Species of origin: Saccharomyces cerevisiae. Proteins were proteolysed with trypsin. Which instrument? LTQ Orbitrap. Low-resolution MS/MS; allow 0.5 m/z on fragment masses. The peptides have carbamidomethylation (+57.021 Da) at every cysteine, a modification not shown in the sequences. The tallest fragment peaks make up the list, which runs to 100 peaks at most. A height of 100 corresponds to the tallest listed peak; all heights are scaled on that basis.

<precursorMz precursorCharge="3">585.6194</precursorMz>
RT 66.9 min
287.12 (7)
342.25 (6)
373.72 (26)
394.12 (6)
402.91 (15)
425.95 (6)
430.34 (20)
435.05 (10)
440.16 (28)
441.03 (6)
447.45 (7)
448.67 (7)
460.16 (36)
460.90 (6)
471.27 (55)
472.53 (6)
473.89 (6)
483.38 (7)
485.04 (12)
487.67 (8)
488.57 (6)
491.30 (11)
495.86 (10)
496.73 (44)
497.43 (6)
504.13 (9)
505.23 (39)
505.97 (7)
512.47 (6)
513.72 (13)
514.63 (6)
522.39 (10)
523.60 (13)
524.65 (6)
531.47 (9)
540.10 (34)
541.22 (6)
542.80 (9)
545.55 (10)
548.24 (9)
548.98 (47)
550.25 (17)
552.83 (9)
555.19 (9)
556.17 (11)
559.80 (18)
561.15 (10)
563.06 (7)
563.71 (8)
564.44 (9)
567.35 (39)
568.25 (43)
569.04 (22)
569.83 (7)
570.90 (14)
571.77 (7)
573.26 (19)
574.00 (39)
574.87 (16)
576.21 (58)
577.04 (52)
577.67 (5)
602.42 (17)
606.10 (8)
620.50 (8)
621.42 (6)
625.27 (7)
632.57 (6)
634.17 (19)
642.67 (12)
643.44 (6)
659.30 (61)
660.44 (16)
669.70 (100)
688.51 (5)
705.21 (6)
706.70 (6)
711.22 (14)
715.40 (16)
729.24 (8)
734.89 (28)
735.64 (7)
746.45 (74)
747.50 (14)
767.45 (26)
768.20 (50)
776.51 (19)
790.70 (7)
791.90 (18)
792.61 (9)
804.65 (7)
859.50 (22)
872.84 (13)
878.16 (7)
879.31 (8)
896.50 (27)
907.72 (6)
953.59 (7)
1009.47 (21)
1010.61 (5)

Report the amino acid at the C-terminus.
K, that is, lysine.

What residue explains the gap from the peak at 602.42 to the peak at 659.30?
The step is 56.88; glycine (G) has residue mass 57.02 and matches it.

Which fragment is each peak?
y13++ = 669.70, y8 = 746.45, y7 = 659.30, y5 = 471.27, b10++ = 548.98, b11-H2O++ = 568.25, b9++ = 505.23, y14++ = 734.89, y8++ = 373.72, y9 = 859.50, b9 = 1009.47, y9++ = 430.34, b15++ = 776.51, y15++ = 791.90, y6 = 602.42, y7 iso1 = 660.44, y8 iso1 = 747.50, b3 = 287.12, b9 iso1 = 1010.61

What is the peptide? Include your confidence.
1. DGNMPHMIISGMPGIGK: secure

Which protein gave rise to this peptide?
Replication factor C subunit 4 (RFC4, P40339), residues 39 to 55.

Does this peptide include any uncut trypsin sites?
No, none.